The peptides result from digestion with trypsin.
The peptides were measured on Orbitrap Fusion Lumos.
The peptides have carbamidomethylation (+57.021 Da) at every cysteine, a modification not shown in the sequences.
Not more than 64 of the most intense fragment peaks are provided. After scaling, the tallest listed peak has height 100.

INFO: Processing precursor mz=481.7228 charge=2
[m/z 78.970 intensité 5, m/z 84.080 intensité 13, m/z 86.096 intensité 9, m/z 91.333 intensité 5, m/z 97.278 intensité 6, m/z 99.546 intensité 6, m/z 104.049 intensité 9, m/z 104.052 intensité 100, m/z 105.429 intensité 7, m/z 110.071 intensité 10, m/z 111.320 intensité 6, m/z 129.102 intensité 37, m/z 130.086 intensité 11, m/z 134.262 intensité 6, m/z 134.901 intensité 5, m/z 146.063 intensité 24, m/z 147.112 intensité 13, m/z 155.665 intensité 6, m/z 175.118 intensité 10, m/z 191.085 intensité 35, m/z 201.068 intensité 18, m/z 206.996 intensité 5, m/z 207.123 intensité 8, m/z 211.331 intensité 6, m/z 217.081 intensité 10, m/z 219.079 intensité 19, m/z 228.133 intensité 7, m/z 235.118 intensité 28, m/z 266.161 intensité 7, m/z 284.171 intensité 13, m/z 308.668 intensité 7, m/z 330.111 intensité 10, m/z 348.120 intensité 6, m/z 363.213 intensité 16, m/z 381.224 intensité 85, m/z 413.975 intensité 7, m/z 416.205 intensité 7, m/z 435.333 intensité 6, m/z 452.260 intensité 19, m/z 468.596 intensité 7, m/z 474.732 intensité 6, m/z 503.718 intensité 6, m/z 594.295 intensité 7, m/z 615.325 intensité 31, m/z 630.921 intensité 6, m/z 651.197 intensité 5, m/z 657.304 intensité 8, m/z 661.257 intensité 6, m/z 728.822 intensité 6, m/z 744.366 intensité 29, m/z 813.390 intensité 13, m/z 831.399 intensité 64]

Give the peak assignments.
imm. K-NH3 = 84.08, imm. M = 104.05, imm. H = 110.07, y1-H2O = 129.10, y1-NH3 = 130.09, y1 = 147.11, a2 = 191.09, b2-H2O = 201.07, int. PH-CO = 207.12, int. SE = 217.08, b2 = 219.08, int. PH = 235.12, y2-H2O = 266.16, y2 = 284.17, b3-H2O = 330.11, b3 = 348.12, y3-H2O = 363.21, y3 = 381.22, y7^2 = 416.21, y4 = 452.26, y5 = 615.33, b6-H2O = 661.26, y6 = 744.37, y7-H2O = 813.39, y7 = 831.40

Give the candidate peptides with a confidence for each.
MSEYAPHK - 99%